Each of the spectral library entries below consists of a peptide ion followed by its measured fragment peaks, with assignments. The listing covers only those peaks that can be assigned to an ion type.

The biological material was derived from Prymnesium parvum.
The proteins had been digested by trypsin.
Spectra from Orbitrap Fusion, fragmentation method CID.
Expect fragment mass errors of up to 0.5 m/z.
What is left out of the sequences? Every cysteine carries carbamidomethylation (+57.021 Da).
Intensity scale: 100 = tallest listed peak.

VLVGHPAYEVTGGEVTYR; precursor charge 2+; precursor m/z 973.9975
478.3	8	a5
506.3	22	b5
603.4	3	b6
674.4	4	b7
724.4	4	y6
781.5	6	y7
837.6	9	b8
882.5	9	y8
966.5	5	b9
981.6	6	y9
1110.5	6	y10
1441.7	100	y13
1442.7	4	y13 iso1
1490.8	3	b15-H2O
ID confidence: 0.99

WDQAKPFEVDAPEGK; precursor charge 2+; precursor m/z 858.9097
302.0	9	b2
430.2	24	b3 or y4
501.3	60	b4 or y5
616.3	7	y6
629.4	7	b5
826.4	18	y8-H2O
849.7	29	parent-H2O²⁺
1070.6	9	y10-H2O
1088.6	100	y10
1216.7	57	y11
1287.6	20	b11 or y12
1570.7	8	b14
ID confidence: 0.98

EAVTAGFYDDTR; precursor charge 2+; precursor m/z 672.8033
201.1	6	b2
272.2	3	a3
276.1	28	y2
282.2	6	b3-H2O
300.3	10	b3
383.2	16	b4-H2O
384.1	1	b4-H2O iso1
391.2	8	y3
392.1	1	y3 iso1
401.2	7	b4
444.2	6	a5
454.2	22	b5-H2O
472.2	23	b5
506.2	16	y4
507.2	2	y4 iso1
511.3	15	b6-H2O
523.3	9	y9²⁺
529.3	8	b6
530.4	2	b6 iso1
651.2	2	y5-H2O
652.2	3	y5-NH3
658.3	18	b7-H2O
659.3	5	b7-H2O iso1
663.8	10	parent-H2O²⁺
669.3	7	y5
816.4	22	y6
817.4	10	y6 iso1
821.4	5	b8-H2O
822.4	3	b8-H2O iso1
839.4	4	b8
873.4	100	y7
874.4	33	y7 iso1
944.4	30	y8
945.5	11	y8 iso1
1045.5	44	y9
1046.5	19	y9 iso1
1069.4	7	b10
1070.4	3	b10 iso1
1144.6	5	y10
1145.6	2	y10 iso1
ID confidence: 0.99

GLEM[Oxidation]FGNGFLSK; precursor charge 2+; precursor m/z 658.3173
234.2	16	y2
272.2	32	a3
347.3	13	y3
447.2	9	b4
533.3	5	y5-H2O
566.3	5	a5
573.3	28	y10²⁺
594.3	24	b5
649.3	100	parent-H2O²⁺
722.5	26	y7
869.4	22	y8
870.4	8	y8 iso1
1016.5	15	y9
1017.5	8	y9 iso1
1065.5	11	b10-NH3
1082.5	7	b10
ID confidence: 0.99

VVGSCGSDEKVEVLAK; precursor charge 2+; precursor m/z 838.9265
331.3	38	y3
412.2	12	y4-H2O
430.3	29	y4
542.4	11	y5-NH3 or b6-H2O
559.3	11	y5
658.6	10	y6
711.4	13	y13²⁺
740.3	71	y14²⁺
762.4	27	b8
789.4	41	y15²⁺
829.9	100	parent-H2O²⁺
873.3	13	b9-H2O
915.5	42	y8
916.6	28	y8 iso1
1001.4	12	b10-H2O
1019.3	16	b10
1030.6	11	y9
1117.6	19	y10
1174.6	43	y11
1175.7	31	y11 iso1
1247.5	39	b12
1334.8	22	y12
1335.9	20	y12 iso1
1346.6	21	b13
1459.6	20	b14
1460.6	11	b14 iso1
1478.9	32	y14
1479.7	25	y14 iso1
1530.6	26	b15
ID confidence: 0.99